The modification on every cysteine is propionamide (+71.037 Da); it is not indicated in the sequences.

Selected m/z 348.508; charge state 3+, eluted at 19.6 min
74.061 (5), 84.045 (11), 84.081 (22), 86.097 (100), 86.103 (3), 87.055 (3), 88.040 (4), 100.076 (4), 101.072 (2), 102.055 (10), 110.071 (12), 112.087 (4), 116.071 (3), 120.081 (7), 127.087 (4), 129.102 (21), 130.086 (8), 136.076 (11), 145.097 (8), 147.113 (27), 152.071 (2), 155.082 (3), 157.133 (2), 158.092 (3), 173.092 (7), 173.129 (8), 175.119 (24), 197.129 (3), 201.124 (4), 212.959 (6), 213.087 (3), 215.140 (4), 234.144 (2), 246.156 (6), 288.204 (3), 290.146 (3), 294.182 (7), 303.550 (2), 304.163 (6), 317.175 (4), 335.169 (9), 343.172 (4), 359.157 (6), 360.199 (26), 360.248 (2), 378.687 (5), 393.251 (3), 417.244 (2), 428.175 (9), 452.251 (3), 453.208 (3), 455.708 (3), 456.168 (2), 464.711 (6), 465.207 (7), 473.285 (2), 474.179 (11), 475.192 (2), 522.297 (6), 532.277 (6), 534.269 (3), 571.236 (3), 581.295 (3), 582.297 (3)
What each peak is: y1 +R = 175.119; y2 +A = 246.156; y3 +N = 360.199; y4 +L = 473.285; b3 +KDD = 359.157; b4 +D = 474.179; b5 +P = 571.236; y1-NH3 = 158.092; y3-NH3 = 343.172; b4-H2O = 456.168; imm. K-NH3 = 84.081; imm. L/I = 86.097; imm. N = 87.055; imm. D = 88.040; imm. R-NH3 = 112.087
Best candidate: KDDDPLNAR, 0.99
Molecular formula: C42H70N14O17
Calculated mass: 1042.5043 Da
Intensity explained: 44%
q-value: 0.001
Precursor neutral mass: 1042.502 Da

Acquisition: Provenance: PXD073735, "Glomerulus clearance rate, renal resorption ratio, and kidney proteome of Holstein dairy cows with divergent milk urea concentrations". Source species: Bos taurus. Sample details: strain: German Holstein; material: kidney cortex and medulla; medium: total mixed ration, 15% crude protein. Proteolysis: trypsin. Instrument for these spectra: Q Exactive HF.